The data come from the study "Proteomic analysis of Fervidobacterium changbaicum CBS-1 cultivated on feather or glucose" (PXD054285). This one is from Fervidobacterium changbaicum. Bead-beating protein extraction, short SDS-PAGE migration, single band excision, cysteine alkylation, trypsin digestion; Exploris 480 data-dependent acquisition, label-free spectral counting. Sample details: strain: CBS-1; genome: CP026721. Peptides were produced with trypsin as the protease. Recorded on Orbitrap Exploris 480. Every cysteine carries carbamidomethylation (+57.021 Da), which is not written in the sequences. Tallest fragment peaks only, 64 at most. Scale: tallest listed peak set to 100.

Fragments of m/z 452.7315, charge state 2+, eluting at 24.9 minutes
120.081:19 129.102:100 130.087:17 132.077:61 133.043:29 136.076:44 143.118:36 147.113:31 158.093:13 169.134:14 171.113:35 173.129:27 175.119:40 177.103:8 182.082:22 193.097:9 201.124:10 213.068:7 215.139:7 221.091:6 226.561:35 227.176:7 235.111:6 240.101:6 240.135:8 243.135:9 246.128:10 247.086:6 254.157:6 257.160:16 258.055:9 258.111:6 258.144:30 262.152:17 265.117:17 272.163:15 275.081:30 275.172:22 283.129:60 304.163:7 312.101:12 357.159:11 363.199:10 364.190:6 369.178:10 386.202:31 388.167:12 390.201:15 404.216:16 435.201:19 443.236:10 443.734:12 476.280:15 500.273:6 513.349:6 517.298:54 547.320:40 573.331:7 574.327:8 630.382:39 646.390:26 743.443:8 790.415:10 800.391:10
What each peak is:
- 129.102: y(1)-H2O
- 130.087: y(1)-NH3
- 133.043: imm. C(cam)
- 147.113: y(1)
- 247.086: a(2)
- 257.160: y(2)-H2O
- 258.055: b(2)-NH3
- 258.144: y(2)-NH3
- 275.081: b(2)
- 275.172: y(2)
- 386.202: y(3)-H2O
- 388.167: b(3)
- 404.216: y(3)
- 500.273: y(4)-NH3
- 517.298: y(4)
- 630.382: y(5)
- 790.415: y(6)
Top hit: NCLLEQK (0.99)
Theoretical neutral mass: 903.4484 Da
Mass error: +0.0 ppm
Share of listed intensity explained: 37%
Bonds covered: 6 of 6
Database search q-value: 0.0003
Species: Fervidobacterium changbaicum
Precursor neutral mass: 903.448 Da
Stretches of unproven order: none